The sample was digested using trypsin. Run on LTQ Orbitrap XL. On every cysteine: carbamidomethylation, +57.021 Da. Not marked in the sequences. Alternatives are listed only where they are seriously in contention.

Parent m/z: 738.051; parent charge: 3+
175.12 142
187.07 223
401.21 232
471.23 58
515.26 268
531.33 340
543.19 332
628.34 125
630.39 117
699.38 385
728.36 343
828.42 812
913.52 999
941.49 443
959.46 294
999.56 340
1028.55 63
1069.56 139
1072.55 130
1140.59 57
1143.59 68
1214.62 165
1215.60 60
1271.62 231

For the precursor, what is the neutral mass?
2211.131 Da. Working: subtract the proton mass 1.00728 from the m/z, then multiply by 3.

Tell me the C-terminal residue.
The residue is arginine (R).

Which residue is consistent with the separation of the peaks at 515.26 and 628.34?
Gap 113.08: leucine or isoleucine (L/I), residue mass 113.08.

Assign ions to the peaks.
y1 +R at 175.12, y3 +PE at 401.21, y4 +N at 515.26, y5 +L at 628.34, y6 +A at 699.38, y7 +E at 828.42, y8 +I at 941.49, y9 +Q at 1069.56, y10 +A at 1140.59, b8 at 959.46, b9 +I at 1072.55, b10 +A at 1143.59, b11 +Q at 1271.62, b8-18(2+) at 471.23

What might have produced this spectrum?
* VIRNDEMTIAQIEALNPER (near certain, 99%)